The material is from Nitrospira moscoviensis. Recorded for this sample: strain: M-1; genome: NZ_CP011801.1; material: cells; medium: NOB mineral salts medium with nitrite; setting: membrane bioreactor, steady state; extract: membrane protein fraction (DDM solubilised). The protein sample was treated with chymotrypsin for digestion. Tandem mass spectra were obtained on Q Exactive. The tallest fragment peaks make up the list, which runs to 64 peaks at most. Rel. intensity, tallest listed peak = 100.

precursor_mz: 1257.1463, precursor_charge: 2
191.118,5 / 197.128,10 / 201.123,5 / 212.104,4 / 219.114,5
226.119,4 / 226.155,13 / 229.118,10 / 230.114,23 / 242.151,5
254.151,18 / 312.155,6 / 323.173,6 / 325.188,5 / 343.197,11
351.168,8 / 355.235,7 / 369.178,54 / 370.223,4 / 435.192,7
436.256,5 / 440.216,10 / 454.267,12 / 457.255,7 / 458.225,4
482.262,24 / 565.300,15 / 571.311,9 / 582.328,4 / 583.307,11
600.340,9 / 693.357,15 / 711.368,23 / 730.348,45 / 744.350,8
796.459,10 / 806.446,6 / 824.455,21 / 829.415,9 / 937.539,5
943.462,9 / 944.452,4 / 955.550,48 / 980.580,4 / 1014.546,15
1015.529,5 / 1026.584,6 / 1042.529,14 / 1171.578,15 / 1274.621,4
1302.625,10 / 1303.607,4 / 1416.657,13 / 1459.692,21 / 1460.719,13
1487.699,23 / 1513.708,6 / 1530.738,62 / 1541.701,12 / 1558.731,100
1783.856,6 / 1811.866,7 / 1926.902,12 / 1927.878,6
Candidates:
1. RNVSTGDVNVEMNAAPGVDLTQLL | 99%
Modified residues: none
Elemental formula: C105H177N31O38S
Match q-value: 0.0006
Source protein: Keratin, type I cytoskeletal 10 (KRT10, P13645)
Protein positions: 295-318
Protein's organism: Homo sapiens
Observed mass: 2512.278 Da
Order not shown by the fragments: R1-V3, T5-D7, P16-V18, L20-L24
Assignments:
m/z 955.550: y9
m/z 1026.584: y10
m/z 370.223: b3
m/z 457.255: b4
m/z 730.348: b7
m/z 829.415: b8
m/z 943.462: b9
m/z 1042.529: b10
m/z 1171.578: b11
m/z 1302.625: b12
m/z 1416.657: b13
m/z 1487.699: b14
m/z 744.350: b14++
m/z 1558.731: b15
m/z 1811.866: b18
m/z 1926.902: b19
m/z 355.235: y3-H2O
m/z 937.539: y9-H2O
m/z 1541.701: b15-NH3
m/z 1274.621: a12
m/z 1459.692: a14
m/z 1530.738: a15
m/z 226.119: internal APG
m/z 254.151: internal PGV
m/z 325.188: internal APGV
m/z 343.197: internal LTQ
m/z 369.178: internal PGVD
m/z 458.225: internal DLTQ
m/z 482.262: internal PGVDL
m/z 583.307: internal PGVDLT